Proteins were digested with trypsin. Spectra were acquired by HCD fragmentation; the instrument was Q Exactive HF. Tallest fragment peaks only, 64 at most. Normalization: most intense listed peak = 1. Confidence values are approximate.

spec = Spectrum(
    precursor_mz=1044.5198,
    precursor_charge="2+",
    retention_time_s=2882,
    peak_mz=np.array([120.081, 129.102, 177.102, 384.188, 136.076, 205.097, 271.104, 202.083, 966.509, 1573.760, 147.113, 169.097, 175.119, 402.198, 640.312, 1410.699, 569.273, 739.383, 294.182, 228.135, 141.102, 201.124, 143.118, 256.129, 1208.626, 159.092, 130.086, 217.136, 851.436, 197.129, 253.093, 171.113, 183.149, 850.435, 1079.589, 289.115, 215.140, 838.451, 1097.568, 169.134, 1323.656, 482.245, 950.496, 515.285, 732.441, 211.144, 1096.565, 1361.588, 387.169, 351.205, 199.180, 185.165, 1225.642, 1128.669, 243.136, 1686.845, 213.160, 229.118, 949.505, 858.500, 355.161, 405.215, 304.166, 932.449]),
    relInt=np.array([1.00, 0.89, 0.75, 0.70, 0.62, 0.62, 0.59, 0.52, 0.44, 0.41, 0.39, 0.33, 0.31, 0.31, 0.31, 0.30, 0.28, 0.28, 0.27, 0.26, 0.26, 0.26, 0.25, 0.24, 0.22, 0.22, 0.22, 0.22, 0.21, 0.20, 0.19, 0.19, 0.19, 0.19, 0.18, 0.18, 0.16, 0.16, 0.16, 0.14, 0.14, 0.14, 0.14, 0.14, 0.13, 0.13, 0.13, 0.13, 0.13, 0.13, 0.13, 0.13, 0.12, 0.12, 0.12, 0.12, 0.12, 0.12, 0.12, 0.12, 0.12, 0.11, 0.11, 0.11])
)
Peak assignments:
147.11: y1 +K
294.18: y2 +F
351.21: y3 +G
482.25: y4 +M
569.27: y5 +S
640.31: y6 +A
739.38: y7 +V
966.51: y10 +GGL
1079.59: y11 +I
1208.63: y12 +E
1323.66: y13 +D
1410.70: y14 +S
1573.76: y15 +Y
1686.85: y16 +I
202.08: b2 +NS
289.12: b3 +S
402.20: b4 +L
515.29: b5 +I
129.10: y1-H2O
130.09: y1-NH3
271.10: b3-H2O
384.19: b4-H2O
143.12: internal IG-CO
171.11: internal IG
177.10: internal GF-CO
185.17: internal LV-CO
201.12: internal SL
205.10: internal GF
213.16: internal LV
215.14: internal EI-CO
228.14: internal IGG
243.14: internal EI
120.08: imm(F)
136.08: imm(Y)
Match: NSSLIYSDEIGGLVASMGFK [confident]
Bond coverage: 16 of 19 | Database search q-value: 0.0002 | Neutral mass: 2087.025 Da